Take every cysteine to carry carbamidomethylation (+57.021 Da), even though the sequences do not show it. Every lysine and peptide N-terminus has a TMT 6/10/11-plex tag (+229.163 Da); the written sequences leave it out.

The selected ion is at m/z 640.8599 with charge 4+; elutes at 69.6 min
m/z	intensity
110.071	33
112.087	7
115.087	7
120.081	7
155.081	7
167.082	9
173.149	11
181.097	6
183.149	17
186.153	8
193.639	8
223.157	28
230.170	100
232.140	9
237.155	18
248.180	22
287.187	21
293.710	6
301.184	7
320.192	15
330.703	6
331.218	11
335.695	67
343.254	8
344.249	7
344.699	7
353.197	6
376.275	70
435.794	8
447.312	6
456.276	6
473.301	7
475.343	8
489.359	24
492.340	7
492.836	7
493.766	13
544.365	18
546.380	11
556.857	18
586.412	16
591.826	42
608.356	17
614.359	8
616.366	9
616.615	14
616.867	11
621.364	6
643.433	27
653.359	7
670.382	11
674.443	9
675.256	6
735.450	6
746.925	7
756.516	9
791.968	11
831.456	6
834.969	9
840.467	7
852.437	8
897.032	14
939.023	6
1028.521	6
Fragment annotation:
tag ion 230.170
y1 376.275
b4-H3PO4^2 335.695
y4 643.433
y2 489.359
b2^2 237.155
y3 586.412
p-H3PO4^4+i 616.615
y14^2 897.032
p-H3PO4^4+2i 616.867
y12^2 791.968
b4-H3PO4 670.382
y5 756.516
p-H3PO4^4 616.366
b1^2 193.639
R-NH3 immonium 112.087
b2 473.301
b3^2 301.184
b15-H3PO4^2 939.023
b2-NH3 456.276
y3^2 293.710
Leading candidate: RSQS(+79.97)PINCIRPSVLGPLK
Posterior probability: 99%
Modifications: phosphorylation on S4 | Molecular formula: C103[13C]8H193N30[15N]2O32PS | Theoretical neutral mass: 2559.4126 Da | Mass error: -0.8 ppm | Explained intensity: 48% | Cleavages seen: 10 of 17 | Taxon: Homo sapiens | Residues whose order the peaks leave open: P5-I6, N7-V13

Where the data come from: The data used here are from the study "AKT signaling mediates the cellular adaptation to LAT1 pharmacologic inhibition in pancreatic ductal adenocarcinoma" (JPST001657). The origin of the sample is Homo sapiens. Protein digestion was performed with trypsin. Tandem mass spectra were obtained on Q Exactive.